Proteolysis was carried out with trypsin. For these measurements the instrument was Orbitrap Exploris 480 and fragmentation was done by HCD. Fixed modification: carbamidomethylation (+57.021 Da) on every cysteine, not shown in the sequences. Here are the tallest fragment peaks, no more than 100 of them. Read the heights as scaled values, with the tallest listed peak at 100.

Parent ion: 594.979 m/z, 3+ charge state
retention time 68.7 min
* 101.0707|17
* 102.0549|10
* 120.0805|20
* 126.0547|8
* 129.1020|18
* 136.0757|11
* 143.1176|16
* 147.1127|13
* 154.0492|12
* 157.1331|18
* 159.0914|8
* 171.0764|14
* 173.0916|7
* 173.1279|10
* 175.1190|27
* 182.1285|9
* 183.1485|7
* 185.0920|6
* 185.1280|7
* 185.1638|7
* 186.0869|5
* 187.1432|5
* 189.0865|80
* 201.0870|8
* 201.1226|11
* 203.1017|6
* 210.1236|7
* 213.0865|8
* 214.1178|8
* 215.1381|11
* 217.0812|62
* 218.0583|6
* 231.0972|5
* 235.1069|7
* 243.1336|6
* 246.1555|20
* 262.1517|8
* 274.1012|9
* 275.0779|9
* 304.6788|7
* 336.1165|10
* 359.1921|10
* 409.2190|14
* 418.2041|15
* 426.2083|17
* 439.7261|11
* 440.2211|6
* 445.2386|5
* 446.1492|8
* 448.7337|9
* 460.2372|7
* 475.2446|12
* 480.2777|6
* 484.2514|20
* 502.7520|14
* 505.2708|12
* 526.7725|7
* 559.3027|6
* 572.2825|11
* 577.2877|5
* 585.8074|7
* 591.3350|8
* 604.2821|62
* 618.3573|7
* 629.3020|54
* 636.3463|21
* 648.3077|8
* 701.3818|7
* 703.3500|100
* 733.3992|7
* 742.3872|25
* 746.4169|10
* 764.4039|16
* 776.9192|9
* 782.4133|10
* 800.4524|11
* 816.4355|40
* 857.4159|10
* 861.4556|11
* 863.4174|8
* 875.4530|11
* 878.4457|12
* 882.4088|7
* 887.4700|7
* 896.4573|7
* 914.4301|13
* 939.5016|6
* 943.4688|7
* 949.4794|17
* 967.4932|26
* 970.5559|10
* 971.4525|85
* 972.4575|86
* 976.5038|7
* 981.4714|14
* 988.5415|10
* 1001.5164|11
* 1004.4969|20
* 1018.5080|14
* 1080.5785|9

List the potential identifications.
1) ETGRPIQNAIVWQDR	0.99

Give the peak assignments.
y(1)	175.1190
y(3)	418.2041
y(4)	604.2821
y(5)	703.3500
y(6)	816.4355
y(7)	887.4700
y(8)	1001.5164
y(13)^2	776.9192
b(2)	231.0972
b(7)	782.4133
b(8)	896.4573
b(8)^2	448.7337
b(9)	967.4932
b(9)^2	484.2514
b(10)	1080.5785
b(2)-18	213.0865
b(4)-18	426.2083
b(6)-18	636.3463
b(7)-18	764.4039
b(8)-18	878.4457
b(8)-18^2	439.7261
b(8)-17^2	440.2211
b(9)-18	949.4794
b(9)-18^2	475.2446
a(1)	102.0549
a(2)	203.1017
a(9)	939.5016
immonium Q	101.0707
immonium W	159.0914
Apparently also in the isolation window: SEGGDLGYFSR, charge 2, m/z 594.27; its peaks: b(2) 217.0812, y(2) 262.1517, b(3) 274.1012, y(3) 409.2190, b(5) 446.1492, y(4) 572.2825, y(5) 629.3020, y(6) 742.3872, y(7) 857.4159, y(8) 914.4301, y(9) 971.4525